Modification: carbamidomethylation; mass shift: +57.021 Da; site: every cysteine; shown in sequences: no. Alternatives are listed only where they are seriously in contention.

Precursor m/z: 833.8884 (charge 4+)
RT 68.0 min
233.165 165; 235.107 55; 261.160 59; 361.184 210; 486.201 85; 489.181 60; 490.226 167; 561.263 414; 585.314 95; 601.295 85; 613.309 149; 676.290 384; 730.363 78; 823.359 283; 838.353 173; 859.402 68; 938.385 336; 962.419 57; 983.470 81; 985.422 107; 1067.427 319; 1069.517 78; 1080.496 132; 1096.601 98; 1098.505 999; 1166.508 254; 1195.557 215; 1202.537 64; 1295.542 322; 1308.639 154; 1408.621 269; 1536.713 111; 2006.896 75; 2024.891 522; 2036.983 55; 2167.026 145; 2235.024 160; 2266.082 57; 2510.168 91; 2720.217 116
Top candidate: LFNTHPCLDPITEEEKLEVEDFDAEGER (very high)
Mods: only the fixed ones
Molecular formula: C144H218N36O53S
Theoretical neutral mass: 3331.5191 Da
Precursor error: +1.6 ppm
Species: Sordaria macrospora
Observed mass: 3331.524 Da
Residues the ladder does not order: L1-F2, N3-H5, P6-L8, G26-R28
Assigned peaks: 1098.51: b9, 2024.89: y17, 561.26: y5, 676.29: y6, 938.39: y8, 1295.54: y11, 1067.43: y9, 823.36: y7, 1408.62: y12, 1195.56: b10, 361.18: y3, 490.23: y4, 233.17: a2, 2235.02: y19, 1308.64: b11, 613.31: b5, 2167.03: b18, 1080.50: b9-H2O, 2720.22: y23, 1536.71: y13, 585.31: a5, 2510.17: b21, 486.20: int PCLD, 983.47: b8, 2006.90: y17-H2O, 489.18: int TEEE, 261.16: b2, 962.42: y16²⁺

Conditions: The biological material was derived from Sordaria macrospora. Sample conditions: strain: R19027 (wild type); genotype: wild type; genome: PRJNA391581; material: mycelium; time: 7 days; medium: BMM liquid medium; method: trypsin digestion, pH 8. Digested with trypsin.